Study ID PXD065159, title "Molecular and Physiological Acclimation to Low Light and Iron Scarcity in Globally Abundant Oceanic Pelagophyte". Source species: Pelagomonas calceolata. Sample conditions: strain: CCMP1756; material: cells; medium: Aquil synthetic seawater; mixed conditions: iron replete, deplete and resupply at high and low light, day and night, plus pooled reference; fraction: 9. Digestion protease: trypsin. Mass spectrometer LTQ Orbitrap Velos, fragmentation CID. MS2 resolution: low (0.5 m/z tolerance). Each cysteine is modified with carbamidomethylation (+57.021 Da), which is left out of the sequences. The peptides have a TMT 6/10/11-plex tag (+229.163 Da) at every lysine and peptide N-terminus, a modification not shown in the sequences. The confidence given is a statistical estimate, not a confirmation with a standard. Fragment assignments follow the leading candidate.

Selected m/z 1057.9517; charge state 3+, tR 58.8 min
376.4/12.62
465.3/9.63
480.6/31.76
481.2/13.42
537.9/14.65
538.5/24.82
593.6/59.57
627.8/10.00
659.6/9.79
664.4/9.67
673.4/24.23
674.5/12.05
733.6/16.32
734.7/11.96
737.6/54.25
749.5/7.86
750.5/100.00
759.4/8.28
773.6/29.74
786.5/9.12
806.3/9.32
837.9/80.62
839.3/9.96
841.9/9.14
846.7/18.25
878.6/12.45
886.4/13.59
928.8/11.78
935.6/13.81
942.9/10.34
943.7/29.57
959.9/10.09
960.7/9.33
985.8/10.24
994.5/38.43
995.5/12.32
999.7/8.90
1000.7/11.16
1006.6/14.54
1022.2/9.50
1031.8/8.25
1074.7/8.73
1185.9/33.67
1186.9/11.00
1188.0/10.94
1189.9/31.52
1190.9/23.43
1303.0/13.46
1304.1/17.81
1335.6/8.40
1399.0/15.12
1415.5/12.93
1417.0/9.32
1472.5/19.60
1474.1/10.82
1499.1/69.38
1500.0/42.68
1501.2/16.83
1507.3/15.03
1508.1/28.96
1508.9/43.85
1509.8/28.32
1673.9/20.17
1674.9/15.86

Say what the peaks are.
- y1 +K, 376.4
- y2 +K, 733.6
- y3 +I, 846.7
- y4 +I, 959.9
- y4^2, 480.6
- y5 +D, 1074.7
- y6 +D, 1189.9
- y7 +I, 1303.0
- y9 +PV, 1499.1
- y12^2 +GAE, 878.6
- y14^2 +CA, 994.5
- b4, 928.8
- b5 +A, 999.7
- b7 +AD, 1185.9
- b7^2, 593.6
- b8^2 +C, 673.4
- b10^2 +AG, 737.6
- b12 +AE, 1673.9
- b12^2, 837.9
- b13^2 +P, 886.4
- b14^2 +V, 935.6
- b20^2, 1399.0
- b7+i, 1186.9
- y6+i, 1190.9
- y9+i, 1500.0
- b12+i, 1674.9

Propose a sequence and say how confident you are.
1. DKIIAADCAGAEPVIDDIIKK | 0.99

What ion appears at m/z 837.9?
That peak, m/z 837.9, is b12^2: the first 12 residues (DKIIAADCAGAE), charge 2+.

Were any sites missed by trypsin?
2 missed: after K2 and K20.